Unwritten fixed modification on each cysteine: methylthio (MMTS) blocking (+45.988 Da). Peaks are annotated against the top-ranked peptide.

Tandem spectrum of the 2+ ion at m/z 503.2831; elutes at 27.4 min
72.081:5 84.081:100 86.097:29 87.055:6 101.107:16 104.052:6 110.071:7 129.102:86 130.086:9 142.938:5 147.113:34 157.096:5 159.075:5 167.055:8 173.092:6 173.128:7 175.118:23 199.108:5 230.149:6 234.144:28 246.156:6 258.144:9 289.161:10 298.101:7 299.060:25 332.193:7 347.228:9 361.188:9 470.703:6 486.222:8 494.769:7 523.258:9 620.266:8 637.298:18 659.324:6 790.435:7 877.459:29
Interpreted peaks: 147.113 (y1); 234.144 (y2); 347.228 (y3); 790.435 (y7); 877.459 (y8); 659.324 (b6); 129.102 (y1-H2O); 130.086 (y1-NH3); 199.108 (b2-NH3); 101.107 (a1); 494.769 (p-NH3 2+); 72.081 (V immonium); 84.081 (K-NH3 immonium); 86.097 (L/I immonium); 87.055 (N immonium)
Putative IDs:
  KSTNVEISK (0.99)
Modified residues: none | Elemental formula: C42H76N12O16 | Calculated monoisotopic mass: 1004.5502 Da | Precursor error: +1.4 ppm | Matched intensity: 65% | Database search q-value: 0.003 | Source protein: Transcription elongation factor S-II (DST1, P07273) | Organism: Saccharomyces cerevisiae | Order taken from the database: T3-E6

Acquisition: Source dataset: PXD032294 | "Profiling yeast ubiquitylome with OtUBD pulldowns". organism=Saccharomyces cerevisiae. Sample conditions: material: whole cell lysate, affinity pulldown eluate; medium: YPD; time: mid-exponential phase. The proteins were cleaved with trypsin. Spectrometer: Q Exactive.